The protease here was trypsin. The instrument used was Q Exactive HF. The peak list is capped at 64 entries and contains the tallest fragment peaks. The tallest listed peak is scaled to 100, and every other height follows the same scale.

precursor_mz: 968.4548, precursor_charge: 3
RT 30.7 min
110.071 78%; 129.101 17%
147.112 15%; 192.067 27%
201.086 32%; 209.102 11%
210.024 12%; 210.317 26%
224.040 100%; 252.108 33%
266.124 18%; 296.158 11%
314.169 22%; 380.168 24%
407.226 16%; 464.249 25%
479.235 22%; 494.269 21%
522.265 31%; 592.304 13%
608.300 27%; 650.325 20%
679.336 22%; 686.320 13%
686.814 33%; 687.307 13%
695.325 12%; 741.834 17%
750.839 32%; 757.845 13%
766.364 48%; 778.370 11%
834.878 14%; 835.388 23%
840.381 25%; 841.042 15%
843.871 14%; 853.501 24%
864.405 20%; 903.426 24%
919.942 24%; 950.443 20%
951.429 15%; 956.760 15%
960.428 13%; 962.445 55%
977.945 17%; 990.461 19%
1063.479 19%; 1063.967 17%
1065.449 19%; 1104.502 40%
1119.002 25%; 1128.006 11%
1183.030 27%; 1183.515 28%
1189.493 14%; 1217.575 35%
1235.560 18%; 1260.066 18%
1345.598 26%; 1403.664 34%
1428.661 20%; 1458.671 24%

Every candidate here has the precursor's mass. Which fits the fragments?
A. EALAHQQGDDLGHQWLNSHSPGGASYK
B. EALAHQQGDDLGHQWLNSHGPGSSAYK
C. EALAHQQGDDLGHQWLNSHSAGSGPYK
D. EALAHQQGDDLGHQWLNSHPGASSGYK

Best fit: C

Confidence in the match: 99%
Fragment annotation: 110.071: Imm-H | 129.101: y1-H2O | 147.112: y1 | 201.086: b2 | 209.102: AH internal | 266.124: HQ internal | 296.158: b3-H2O | 314.169: b3 | 407.226: y3 | 464.249: y4 | 494.269: a5 | 522.265: b5 | 608.300: y6 | 650.325: b6 | 679.336: y7 | 686.814: b13++ | 741.834: b14-H2O++ | 750.839: b14++ | 757.845: y14-NH3++ | 766.364: y8 | 778.370: b7 | 834.878: b15-H2O++ | 835.388: b8 | 843.871: b15++ | 903.426: y9 | 919.942: y17++ | 962.445: parent-H2O+++ | 990.461: y10 | 1063.479: y20++ | 1065.449: b10 | 1104.502: y11 | 1119.002: y21-NH3++ | 1183.030: y22-NH3++ | 1217.575: y12 | 1235.560: b12 | 1260.066: y23++ | 1403.664: y13
Further peaks fit a co-eluting peptide: NHQVIGVSEMYSSESAAK, charge 2, m/z 968.96; its peaks: 252.108: b2 | 380.168: b3 | 479.235: b4 | 1189.493: y11 | 1458.671: y14